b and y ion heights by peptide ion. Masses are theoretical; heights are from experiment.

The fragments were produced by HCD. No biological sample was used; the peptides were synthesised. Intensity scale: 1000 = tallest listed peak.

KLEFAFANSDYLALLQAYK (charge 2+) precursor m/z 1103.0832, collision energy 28
310.176 Th, 336 <y2>
371.229 Th, 627 <b3>
381.213 Th, 417 <y3>
509.272 Th, 675 <y4>
589.334 Th, 798 <b5>
622.356 Th, 684 <y5>
736.403 Th, 1000 <b6>
792.409 Th, 221 <b14^2>
806.477 Th, 331 <y7>
807.440 Th, 708 <b7>
948.499 Th, 246 <b17^2>
1039.036 Th, 759 <y18^2>
1123.542 Th, 231 <b10>
1398.726 Th, 399 <y12>
1469.763 Th, 364 <y13>
1470.726 Th, 287 <b13>

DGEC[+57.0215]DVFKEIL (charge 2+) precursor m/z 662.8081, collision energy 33
132.102 Th, 746 <y1>
173.056 Th, 461 <b2>
245.186 Th, 432 <y2>
302.098 Th, 595 <b3>
374.229 Th, 32 <y3>
462.129 Th, 191 <b4>
476.197 Th, 70 <b8^2>
502.324 Th, 348 <y4>
512.263 Th, 13 <y8^2>
540.719 Th, 68 <b9^2>
577.156 Th, 325 <b5>
649.392 Th, 244 <y5>
676.224 Th, 383 <b6>
748.460 Th, 64 <y6>
823.293 Th, 298 <b7>
863.487 Th, 73 <y7>
951.388 Th, 92 <b8>
1023.518 Th, 80 <y8>
1080.430 Th, 1000 <b9>
1193.514 Th, 88 <b10>

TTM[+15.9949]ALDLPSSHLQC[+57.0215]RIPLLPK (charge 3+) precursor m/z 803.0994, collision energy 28
147.113 Th, 42 <y1>
203.103 Th, 85 <b2>
244.166 Th, 317 <y2>
350.138 Th, 110 <b3>
357.250 Th, 45 <y3>
421.175 Th, 263 <b4>
534.259 Th, 74 <b5>
567.386 Th, 63 <y5>
649.286 Th, 106 <b6>
731.422 Th, 33 <y12^2>
762.370 Th, 52 <b7>
823.464 Th, 1000 <y14^2>
880.006 Th, 521 <y15^2>
937.519 Th, 883 <y16^2>
994.062 Th, 524 <y17^2>
1029.580 Th, 542 <y18^2>
1082.566 Th, 105 <b19^2>
1103.098 Th, 144 <y19^2>

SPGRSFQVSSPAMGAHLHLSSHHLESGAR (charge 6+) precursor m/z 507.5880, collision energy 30
175.119 Th, 300 <y1>
185.092 Th, 157 <b2>
380.690 Th, 235 <b7^2>
385.201 Th, 295 <y7^2>
390.210 Th, 128 <y4>
430.225 Th, 197 <b8^2>
444.225 Th, 105 <y12^3>
453.731 Th, 117 <y8^2>
473.741 Th, 232 <b9^2>
485.247 Th, 176 <b5>
497.247 Th, 106 <y9^2>
517.257 Th, 260 <b10^2>
519.252 Th, 302 <y5>
527.606 Th, 183 <y14^3>
540.763 Th, 161 <y10^2>
551.285 Th, 117 <y15^3>
570.292 Th, 938 <y16^3>
570.951 Th, 348 <b17^3>
597.305 Th, 157 <y11^2>
601.302 Th, 197 <b12^2>
613.973 Th, 1000 <y17^3>
632.336 Th, 343 <y6>
637.652 Th, 389 <y18^3>
654.332 Th, 92 <b19^3>
665.834 Th, 300 <y12^2>
670.003 Th, 316 <y19^3>
712.353 Th, 118 <b21^3>
722.376 Th, 173 <y13^2>
760.374 Th, 153 <b7>
769.395 Th, 101 <y7>
854.935 Th, 75 <y16^2>
859.442 Th, 71 <b8>
920.455 Th, 52 <y17^2>

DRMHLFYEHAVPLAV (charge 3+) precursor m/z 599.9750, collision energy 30
118.086 Th, 327 <y1>
189.123 Th, 290 <y2>
399.260 Th, 66 <y4>
540.235 Th, 36 <b4>
546.750 Th, 60 <b8^2>
615.280 Th, 531 <b9^2>
650.798 Th, 948 <b10^2>
653.319 Th, 36 <b5>
700.332 Th, 1000 <b11^2>
748.859 Th, 95 <b12^2>
800.387 Th, 22 <b6>
805.401 Th, 201 <b13^2>
840.919 Th, 80 <b14^2>
963.451 Th, 29 <b7>
1092.493 Th, 74 <b8>
1399.658 Th, 47 <b11>

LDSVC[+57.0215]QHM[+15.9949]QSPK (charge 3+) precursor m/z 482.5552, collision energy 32
147.113 Th, 99 <y1>
229.118 Th, 524 <b2>
244.166 Th, 725 <y2>
316.150 Th, 65 <b3>
331.198 Th, 296 <y3>
372.179 Th, 55 <y6^2>
436.208 Th, 33 <y7^2>
459.256 Th, 143 <y4>
516.224 Th, 869 <y8^2>
565.758 Th, 298 <y9^2>
601.750 Th, 5 <b10^2>
606.292 Th, 298 <y5>
609.274 Th, 969 <y10^2>
650.276 Th, 9 <b11^2>
666.787 Th, 1000 <y11^2>
743.350 Th, 393 <y6>
871.409 Th, 192 <y7>
1031.440 Th, 328 <y8>
1130.508 Th, 9 <y9>

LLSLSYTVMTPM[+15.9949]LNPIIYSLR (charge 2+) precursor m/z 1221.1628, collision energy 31
175.119 Th, 234 <y1>
227.175 Th, 197 <b2>
314.207 Th, 362 <b3>
375.235 Th, 265 <y3>
514.324 Th, 79 <b5>
538.298 Th, 546 <y4>
651.382 Th, 148 <y5>
861.519 Th, 460 <y7>
975.562 Th, 234 <y8>
1332.734 Th, 1000 <y11>
1433.782 Th, 418 <y12>
1564.823 Th, 385 <y13>
1663.891 Th, 156 <y14>
1764.939 Th, 91 <y15>

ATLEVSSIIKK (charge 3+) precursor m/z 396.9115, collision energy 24
147.113 Th, 97 <y1>
173.092 Th, 268 <b2>
251.192 Th, 10 <y4^2>
275.208 Th, 67 <y2>
294.708 Th, 27 <y5^2>
338.224 Th, 60 <y6^2>
387.758 Th, 170 <y7^2>
388.292 Th, 80 <y3>
415.219 Th, 24 <b4>
452.279 Th, 311 <y8^2>
501.376 Th, 53 <y4>
508.821 Th, 1000 <y9^2>
514.287 Th, 8 <b5>
559.345 Th, 345 <y10^2>
588.408 Th, 105 <y5>
675.440 Th, 329 <y6>
774.508 Th, 456 <y7>
903.551 Th, 224 <y8>